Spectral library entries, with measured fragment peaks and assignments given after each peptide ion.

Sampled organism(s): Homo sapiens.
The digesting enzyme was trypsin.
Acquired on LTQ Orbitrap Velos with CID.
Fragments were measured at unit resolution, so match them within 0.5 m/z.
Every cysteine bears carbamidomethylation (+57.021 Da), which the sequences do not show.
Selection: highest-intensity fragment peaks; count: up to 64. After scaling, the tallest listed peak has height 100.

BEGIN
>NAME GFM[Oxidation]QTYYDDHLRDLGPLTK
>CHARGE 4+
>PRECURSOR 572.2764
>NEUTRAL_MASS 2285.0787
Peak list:
(959.7, 2), (905.1, 3), (904.2, 7) = y15^2, (895.3, 4), (855.6, 1),
(854.5, 3), (853.5, 5) = y14^2, (773.7, 1), (773.0, 4), (772.0, 19) = y13^2,
(744.5, 1), (696.7, 1), (695.7, 14), (695.0, 100), (691.0, 7),
(690.1, 11), (689.0, 24), (683.4, 11), (681.6, 1), (674.3, 2),
(673.5, 6), (668.8, 2), (667.6, 1), (664.1, 2), (662.0, 2),
(658.9, 2), (653.5, 1), (646.0, 9) = y16^3, (641.4, 2), (640.7, 12),
(640.0, 50) = y16-H2O^3 or y16-NH3^3, (635.2, 3), (634.2, 13), (633.2, 6), (628.6, 2),
(604.1, 2), (603.2, 11) = y15^3, (597.4, 3), (581.3, 1), (575.4, 4) = y10^2,
(547.8, 3), (543.3, 2), (541.0, 1), (522.3, 3), (521.5, 40),
(517.0, 9), (515.9, 2), (515.0, 5), (512.9, 6), (507.1, 1),
(505.5, 5), (501.1, 3), (460.7, 1), (458.3, 1), (450.4, 2),
(442.3, 4), (423.2, 2), (422.4, 5), (384.0, 2), (352.1, 2) = b3,
(343.2, 2) = y3-H2O, (288.0, 1), (205.1, 2) = b2, (177.1, 4) = a2
END
Confidence: near certain, 99%